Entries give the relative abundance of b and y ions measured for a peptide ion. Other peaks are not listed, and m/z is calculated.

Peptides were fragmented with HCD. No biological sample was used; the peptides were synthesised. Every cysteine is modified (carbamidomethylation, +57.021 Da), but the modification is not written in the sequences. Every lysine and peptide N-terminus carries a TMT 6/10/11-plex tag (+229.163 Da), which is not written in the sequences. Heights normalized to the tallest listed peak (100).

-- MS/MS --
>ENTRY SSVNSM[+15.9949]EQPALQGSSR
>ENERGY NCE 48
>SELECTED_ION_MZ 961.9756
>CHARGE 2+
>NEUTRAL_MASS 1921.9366
# mz,Int.,label
1072.538,7,y10
943.496,14,y9
851.413,3,b6
815.437,29,y8
718.384,4,y7
704.378,34,b5
647.347,8,y6
617.346,49,b4
534.263,13,y5
503.303,48,b3
406.204,21,y4
404.234,100,b2
349.183,7,y3
317.202,64,b1
262.151,15,y2
175.119,40,y1

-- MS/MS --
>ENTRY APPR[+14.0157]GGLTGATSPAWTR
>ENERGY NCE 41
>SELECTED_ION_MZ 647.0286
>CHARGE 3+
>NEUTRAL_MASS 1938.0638
# mz,Int.,label
1477.832,3,b14
1309.743,5,b12
1274.649,21,y13
1222.711,3,b11
1217.627,6,y12
1160.606,5,y11
1047.522,26,y10
946.474,36,y9
889.453,12,y8
882.983,21,b16++
832.460,2,b15++
819.939,38,y16++
818.416,30,y7
739.420,40,b14++
717.368,26,y6
703.901,4,b13++
655.375,72,b12++
630.336,44,y5
611.859,31,b11++
561.335,26,b10++
533.283,10,y4
525.817,14,b9++
497.306,3,b8++
495.313,2,b3
462.246,12,y3
446.782,3,b7++
398.260,17,b2
390.240,2,b6++
361.729,2,b5++
333.218,9,b4++
315.672,9,y5++
301.207,100,b1
276.167,15,y2
175.119,73,y1

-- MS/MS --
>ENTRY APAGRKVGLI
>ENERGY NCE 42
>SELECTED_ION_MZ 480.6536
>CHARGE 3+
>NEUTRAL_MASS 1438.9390
# mz,Int.,label
1139.746,2,y9
758.534,6,y5
682.420,11,b5
598.387,3,b8++
570.377,58,y9++
569.877,3,b7++
526.319,15,b4
521.850,5,y8++
486.332,2,y7++
469.297,29,b3
401.276,2,y4
398.260,4,b2
341.714,13,b5++
302.207,13,y3
301.207,100,b1
245.186,6,y2
132.102,14,y1

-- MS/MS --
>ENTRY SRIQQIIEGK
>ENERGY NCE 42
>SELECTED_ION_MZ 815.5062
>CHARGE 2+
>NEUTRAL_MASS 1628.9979
# mz,Int.,label
1254.737,7,b9
1197.715,29,b8
1157.709,9,y8
1068.673,5,b7
1044.625,6,y7
916.567,16,y6
842.505,17,b5
788.508,22,y5
714.446,32,b4
675.424,45,y4
657.409,5,y9++
586.387,12,b3
562.340,49,y3
534.840,7,b7++
478.298,7,b6++
473.303,51,b2
433.297,100,y2
421.756,6,b5++
376.276,66,y1
317.202,21,b1

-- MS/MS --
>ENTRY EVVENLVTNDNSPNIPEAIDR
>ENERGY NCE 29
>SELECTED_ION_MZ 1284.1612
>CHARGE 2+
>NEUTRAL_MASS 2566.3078
# mz,Int.,label
1881.930,14,y17
1867.960,26,b15
1767.887,8,y16
1754.876,8,b14
1654.803,24,y15
1555.735,49,y14
1543.780,24,b12
1456.748,12,b11
1454.687,16,y13
1342.705,37,b10
1340.644,13,y12
1227.678,8,b9
1225.617,57,y11
1113.635,19,b8
1111.574,14,y10
1024.542,41,y9
1012.588,64,b7
927.489,3,y8
913.519,51,b6
813.446,9,y7
800.435,33,b5
700.362,100,y6
686.392,34,b4
603.310,3,y5
557.350,32,b3
474.267,21,y4
458.281,35,b2
403.230,5,y3
359.213,25,b1
290.146,7,y2
175.119,38,y1

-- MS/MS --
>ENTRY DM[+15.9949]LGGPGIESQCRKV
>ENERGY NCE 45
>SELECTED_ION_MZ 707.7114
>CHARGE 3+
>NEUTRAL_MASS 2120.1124
# mz,Int.,label
1516.810,4,y12
1459.789,2,y11
1402.767,2,y10
1305.715,3,y9
1135.609,5,y7
1006.567,4,y6
919.534,1,y5
873.434,5,b7
815.451,3,y13++
791.476,3,y4
758.909,7,y12++
730.398,5,y11++
719.360,11,b5
701.887,7,y10++
662.338,3,b4
653.361,5,y9++
631.445,2,y3
624.850,1,y8++
605.317,2,b3
568.308,2,y7++
503.787,16,y6++
492.233,10,b2
475.344,27,y2
460.271,5,y5++
396.242,3,y4++
345.197,100,b1
316.226,4,y3++

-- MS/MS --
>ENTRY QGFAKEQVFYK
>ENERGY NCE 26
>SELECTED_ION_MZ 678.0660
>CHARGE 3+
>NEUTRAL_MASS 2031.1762
# mz,Int.,label
913.534,23,y5
837.985,73,y10++
828.961,23,b10++
809.474,8,y9++
785.476,31,y4
747.429,46,b9++
735.940,15,y8++
700.421,15,y7++
686.407,62,y3
673.895,88,b8++
624.361,100,b7++
562.319,15,b3
560.332,81,b6++
539.339,50,y2
495.810,35,b5++
415.250,12,b2
376.276,42,y1
358.229,62,b1

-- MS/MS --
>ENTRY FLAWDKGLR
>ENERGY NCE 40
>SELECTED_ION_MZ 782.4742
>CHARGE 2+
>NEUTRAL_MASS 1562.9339
# mz,Int.,label
1276.745,5,b7
1187.710,23,y8
1074.626,31,y7
1003.589,12,y6
862.466,44,b5
817.509,8,y5
747.439,8,b4
702.482,100,y4
695.418,5,b8++
638.876,8,b7++
610.366,4,b6++
561.360,36,b3
490.323,57,b2
377.239,89,b1
351.745,16,y4++
345.224,7,y3
175.119,38,y1